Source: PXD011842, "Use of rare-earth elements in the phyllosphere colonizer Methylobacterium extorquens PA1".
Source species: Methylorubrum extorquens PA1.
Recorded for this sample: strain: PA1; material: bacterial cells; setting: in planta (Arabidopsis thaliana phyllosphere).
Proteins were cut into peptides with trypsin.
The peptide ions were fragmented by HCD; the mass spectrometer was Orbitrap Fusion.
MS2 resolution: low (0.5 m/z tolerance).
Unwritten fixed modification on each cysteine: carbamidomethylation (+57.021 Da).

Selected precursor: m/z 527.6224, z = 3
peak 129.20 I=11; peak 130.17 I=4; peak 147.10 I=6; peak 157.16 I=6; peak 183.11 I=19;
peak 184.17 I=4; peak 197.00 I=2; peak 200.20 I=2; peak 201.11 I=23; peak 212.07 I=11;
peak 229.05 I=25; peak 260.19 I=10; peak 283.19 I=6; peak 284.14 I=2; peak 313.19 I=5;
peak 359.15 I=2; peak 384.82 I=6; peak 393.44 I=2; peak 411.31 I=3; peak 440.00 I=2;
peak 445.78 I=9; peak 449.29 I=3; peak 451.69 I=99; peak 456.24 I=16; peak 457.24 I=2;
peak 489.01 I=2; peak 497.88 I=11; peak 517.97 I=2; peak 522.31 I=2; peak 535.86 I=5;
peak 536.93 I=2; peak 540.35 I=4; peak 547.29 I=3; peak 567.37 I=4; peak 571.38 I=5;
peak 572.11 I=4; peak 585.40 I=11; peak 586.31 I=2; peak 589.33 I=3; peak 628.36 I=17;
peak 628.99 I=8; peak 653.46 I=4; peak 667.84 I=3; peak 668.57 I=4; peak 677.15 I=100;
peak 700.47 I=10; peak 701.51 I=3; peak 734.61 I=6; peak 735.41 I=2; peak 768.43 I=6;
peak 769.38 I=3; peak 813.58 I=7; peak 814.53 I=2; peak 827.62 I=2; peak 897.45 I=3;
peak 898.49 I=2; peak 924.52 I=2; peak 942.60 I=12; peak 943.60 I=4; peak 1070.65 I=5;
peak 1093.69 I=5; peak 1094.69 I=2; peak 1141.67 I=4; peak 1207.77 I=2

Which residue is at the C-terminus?
Lysine, symbol K.

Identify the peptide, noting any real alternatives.
LDPNAKEIDEPVLK (0.99)

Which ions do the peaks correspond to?
y1: 147.10
y2: 260.19
y4: 456.24
y5: 585.40
y6: 700.47
y7: 813.58
y8: 942.60
y9: 1070.65
y9^2: 535.86
y10: 1141.67
y10^2: 571.38
y11^2: 628.36
y12^2: 677.15
y12^3: 451.69
y13^2: 734.61
b7: 768.43
b7^2: 384.82
y1-H2O: 129.20
y5-H2O: 567.37
y8-H2O: 924.52
y12-H2O^3: 445.78
a2: 201.11
b2 or y4^2: 229.05
y4 iso1: 457.24
y5 iso1: 586.31
y6 iso1: 701.51
b7 iso1: 769.38
y7 iso1: 814.53
y8 iso1: 943.60

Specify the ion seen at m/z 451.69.
m/z 451.69 corresponds to y12^3, i.e. the last 12 residues (PNAKEIDEPVLK), charge 3+.

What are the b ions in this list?
b7.

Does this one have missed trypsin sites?
1 (after K6).

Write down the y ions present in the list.
y1, y2, y4, y5, y6, y7, y8, y9, y10, y11, y12 and y13.